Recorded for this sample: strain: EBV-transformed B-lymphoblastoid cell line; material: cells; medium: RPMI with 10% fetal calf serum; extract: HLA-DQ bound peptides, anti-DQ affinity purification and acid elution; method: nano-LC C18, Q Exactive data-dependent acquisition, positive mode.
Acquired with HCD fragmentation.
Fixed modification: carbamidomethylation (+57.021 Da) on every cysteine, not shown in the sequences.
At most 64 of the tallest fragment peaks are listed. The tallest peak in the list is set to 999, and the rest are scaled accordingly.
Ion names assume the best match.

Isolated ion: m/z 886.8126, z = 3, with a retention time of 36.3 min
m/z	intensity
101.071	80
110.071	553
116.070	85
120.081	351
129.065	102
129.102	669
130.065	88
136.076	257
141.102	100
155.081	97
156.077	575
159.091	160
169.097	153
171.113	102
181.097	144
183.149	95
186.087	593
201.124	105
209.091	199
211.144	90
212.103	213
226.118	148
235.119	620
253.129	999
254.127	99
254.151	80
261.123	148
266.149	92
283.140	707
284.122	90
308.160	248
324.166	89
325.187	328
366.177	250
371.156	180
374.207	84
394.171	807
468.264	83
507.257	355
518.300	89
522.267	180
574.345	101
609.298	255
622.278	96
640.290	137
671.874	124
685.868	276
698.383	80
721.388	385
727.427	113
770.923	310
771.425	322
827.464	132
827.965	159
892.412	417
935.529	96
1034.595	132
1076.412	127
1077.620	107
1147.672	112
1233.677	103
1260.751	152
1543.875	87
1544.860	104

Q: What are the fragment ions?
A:
101.071: imm Q
110.071: imm H
120.081: imm F
141.102: PA-28 internal
155.081: PG internal
156.077: y1
169.097: PA internal
171.113: AV internal
181.097: a2
183.149: LP-28 internal
186.087: GQ internal
209.091: b2
211.144: LP internal
235.119: y2-18
253.129: y2
283.140: PGQ internal
284.122: PAD internal
324.166: y3
366.177: a4
371.156: PADS internal
394.171: b4
507.257: b5
522.267: y5
609.298: y6
685.868: b12(2+)
721.388: b13(2+)
727.427: PFNVIR internal
770.923: b14(2+)
771.425: b14(2+)+i
827.464: b15(2+)
827.965: b15(2+)+i
892.412: y9
1233.677: b11

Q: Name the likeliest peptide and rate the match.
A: [-17.0265]-QPGQLPFNVIRHAVLLPADSPTAPH, probability 0.99